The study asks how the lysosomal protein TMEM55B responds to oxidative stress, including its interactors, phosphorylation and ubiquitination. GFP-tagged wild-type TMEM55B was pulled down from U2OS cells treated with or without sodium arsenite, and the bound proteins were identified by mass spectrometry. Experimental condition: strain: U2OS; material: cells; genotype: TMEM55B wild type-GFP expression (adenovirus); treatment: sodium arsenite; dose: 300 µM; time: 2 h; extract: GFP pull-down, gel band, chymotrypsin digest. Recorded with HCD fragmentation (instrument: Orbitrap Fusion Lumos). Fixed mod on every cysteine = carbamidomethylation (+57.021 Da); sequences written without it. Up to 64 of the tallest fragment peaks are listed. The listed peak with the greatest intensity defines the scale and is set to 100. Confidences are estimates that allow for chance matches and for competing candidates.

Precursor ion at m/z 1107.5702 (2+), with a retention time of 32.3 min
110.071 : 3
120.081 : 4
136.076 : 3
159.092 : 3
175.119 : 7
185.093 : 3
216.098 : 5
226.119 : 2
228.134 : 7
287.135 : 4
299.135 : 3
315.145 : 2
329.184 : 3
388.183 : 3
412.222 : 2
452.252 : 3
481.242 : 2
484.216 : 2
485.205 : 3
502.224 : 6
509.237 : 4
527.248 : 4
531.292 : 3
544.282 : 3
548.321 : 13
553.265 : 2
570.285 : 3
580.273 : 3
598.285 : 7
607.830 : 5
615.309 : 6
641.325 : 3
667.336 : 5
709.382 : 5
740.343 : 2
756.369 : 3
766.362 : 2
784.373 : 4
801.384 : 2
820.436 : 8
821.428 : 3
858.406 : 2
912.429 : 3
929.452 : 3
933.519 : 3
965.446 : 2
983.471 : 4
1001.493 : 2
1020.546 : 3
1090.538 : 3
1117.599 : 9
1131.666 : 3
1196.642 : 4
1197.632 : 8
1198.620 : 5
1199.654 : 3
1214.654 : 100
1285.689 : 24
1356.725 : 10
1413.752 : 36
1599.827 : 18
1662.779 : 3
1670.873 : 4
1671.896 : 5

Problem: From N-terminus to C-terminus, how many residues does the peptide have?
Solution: Number of residues: 21.

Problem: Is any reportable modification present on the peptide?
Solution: None.

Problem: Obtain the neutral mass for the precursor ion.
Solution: 2213.126 Da, the result of (m/z minus 1.00728) times 2.

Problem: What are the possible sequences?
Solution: LNTTNAWGAAPPSLGSQPLYR
Match confidence: almost certain
Close rivals: none

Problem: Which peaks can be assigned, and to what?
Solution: imm. Y = 136.076 | imm. W = 159.092 | y1 = 175.119 | internal-PS = 185.093 | internal-NT = 216.098 | internal-QP = 226.119 | b2 = 228.134 | internal-TNA = 287.135 | internal-AWG = 315.145 | b3 = 329.184 | internal-TTNA = 388.183 | b4-H2O = 412.222 | internal-PPSLG = 452.252 | b5-NH3 = 527.248 | y4-NH3 = 531.292 | b5 = 544.282 | y4 = 548.321 | internal-PSLGSQ = 570.285 | b6-NH3 = 598.285 | y11++ = 607.830 | b6 = 615.309 | b7-NH3 = 784.373 | b7 = 801.384 | y7 = 820.436 | b8 = 858.406 | b9-NH3 = 912.429 | b9 = 929.452 | y8 = 933.519 | b10-NH3 = 983.471 | y9 = 1020.546 | y10 = 1117.599 | y11-H2O = 1196.642 | y11-NH3 = 1197.632 | y11 = 1214.654 | y12 = 1285.689 | y13 = 1356.725 | y14 = 1413.752 | y15 = 1599.827 | y16 = 1670.873

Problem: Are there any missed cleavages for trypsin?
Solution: Zero.

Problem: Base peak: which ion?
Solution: You are looking at y11 at m/z 1214.654, which corresponds to the last 11 residues (PPSLGSQPLYR), charge 1+.

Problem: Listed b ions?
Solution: b2, b3, b5, b6, b7, b8 and b9.